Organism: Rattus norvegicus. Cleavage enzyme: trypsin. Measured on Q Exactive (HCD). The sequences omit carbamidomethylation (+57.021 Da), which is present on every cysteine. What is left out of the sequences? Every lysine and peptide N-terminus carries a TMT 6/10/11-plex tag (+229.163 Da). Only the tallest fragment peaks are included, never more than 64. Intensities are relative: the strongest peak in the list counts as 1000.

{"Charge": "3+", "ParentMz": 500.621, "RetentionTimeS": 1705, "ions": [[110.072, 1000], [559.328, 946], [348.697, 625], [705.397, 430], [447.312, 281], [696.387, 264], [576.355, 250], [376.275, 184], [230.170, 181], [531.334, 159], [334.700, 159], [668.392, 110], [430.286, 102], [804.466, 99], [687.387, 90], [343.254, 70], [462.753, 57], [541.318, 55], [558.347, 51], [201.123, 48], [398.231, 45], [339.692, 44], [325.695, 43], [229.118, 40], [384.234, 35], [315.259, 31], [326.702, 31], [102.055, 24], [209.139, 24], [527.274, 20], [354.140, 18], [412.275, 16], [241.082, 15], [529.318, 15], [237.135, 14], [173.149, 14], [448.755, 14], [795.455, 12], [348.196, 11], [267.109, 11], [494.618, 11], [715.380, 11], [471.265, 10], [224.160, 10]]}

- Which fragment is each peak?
  376.275: y1, 447.312: y2, 224.160: y2++, 576.355: y3, 705.397: y4, 804.466: y5, 471.265: y6++, 343.254: b1, 430.286: b2, 559.328: b3, 696.387: b4, 348.697: b4++, 795.455: b5, 398.231: b5++, 462.753: b6++, 527.274: b7++, 558.347: y3-H2O, 687.387: y4-H2O, 412.275: b2-H2O, 541.318: b3-H2O, 339.692: b4-H2O++, 315.259: a1, 531.334: a3, 668.392: a4, 494.618: p-H2O+++, 201.123: int(VE-CO), 209.139: int(HV-CO), 229.118: int(VE), 237.135: int(HV), 267.109: int(EH), 354.140: int(SEH), 102.055: E immonium, 110.072: H immonium, 230.170: cleaved tag

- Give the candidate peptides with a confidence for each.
  ISEHVEEAK
Estimated probability: 99%

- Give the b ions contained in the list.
  b1, b2, b3, b4, b5, b6 and b7.

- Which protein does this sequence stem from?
  Syntaxin-3 (Stx3, Q08849), residues 49 to 57 (not unique: other genes encoding it, 1).

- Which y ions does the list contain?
  y1, y2, y3, y4, y5 and y6.